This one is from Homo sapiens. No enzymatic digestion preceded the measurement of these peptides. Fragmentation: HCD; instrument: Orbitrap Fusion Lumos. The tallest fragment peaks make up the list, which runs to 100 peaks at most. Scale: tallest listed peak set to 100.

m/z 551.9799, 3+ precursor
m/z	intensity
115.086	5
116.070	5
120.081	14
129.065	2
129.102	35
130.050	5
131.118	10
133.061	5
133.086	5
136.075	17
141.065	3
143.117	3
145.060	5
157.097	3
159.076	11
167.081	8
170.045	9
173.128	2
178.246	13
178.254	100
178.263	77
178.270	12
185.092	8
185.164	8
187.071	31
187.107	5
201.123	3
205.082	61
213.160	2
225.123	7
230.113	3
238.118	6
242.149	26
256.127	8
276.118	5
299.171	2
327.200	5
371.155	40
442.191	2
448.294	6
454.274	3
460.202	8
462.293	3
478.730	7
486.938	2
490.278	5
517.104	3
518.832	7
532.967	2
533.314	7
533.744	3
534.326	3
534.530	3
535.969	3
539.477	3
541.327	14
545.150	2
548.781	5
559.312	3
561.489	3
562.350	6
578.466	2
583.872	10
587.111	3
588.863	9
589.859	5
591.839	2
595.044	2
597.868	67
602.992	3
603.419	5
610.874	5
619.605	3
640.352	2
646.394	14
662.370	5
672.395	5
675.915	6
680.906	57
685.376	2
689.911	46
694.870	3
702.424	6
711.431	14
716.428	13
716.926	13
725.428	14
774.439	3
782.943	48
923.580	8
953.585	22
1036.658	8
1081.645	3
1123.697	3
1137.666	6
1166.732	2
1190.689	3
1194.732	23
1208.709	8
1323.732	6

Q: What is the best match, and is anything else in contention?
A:
  LQGGAKRVIISAPSADA (99%)

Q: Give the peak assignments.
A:
- y2+, 205.082
- y3+, 276.118
- y5+, 460.202
- b2+, 242.149
- b3+, 299.171
- b7+, 711.431
- b9+, 923.580
- b9++, 462.293
- b10+, 1036.658
- b10++, 518.832
- b11+, 1123.697
- b11++, 562.350
- b12+, 1194.732
- b12++, 597.868
- b13++, 646.394
- b14++, 689.911
- b15++, 725.428
- b16++, 782.943
- y2-H2O+, 187.071
- y5-H2O+, 442.191
- b2-NH3+, 225.123
- b12-H2O++, 588.863
- b14-H2O++, 680.906
- b15-H2O++, 716.428
- a12+, 1166.732
- GA internal, 129.065
- SA-H2O internal, 141.065
- PS-CO internal, 157.097
- SA internal, 159.076
- PS-H2O internal, 167.081
- IS-CO internal, 173.128
- PS internal, 185.092
- VI-CO internal, 185.164
- IS internal, 201.123
- VI internal, 213.160
- SAP-H2O internal, 238.118
- SAP internal, 256.127
- PSAD internal, 371.155
- b15-H2O++ M+1, 716.926

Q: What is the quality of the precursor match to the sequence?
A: Referenced to the computed m/z of 551.9809, the error is -1.9 ppm.

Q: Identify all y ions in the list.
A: y2, y3 and y5.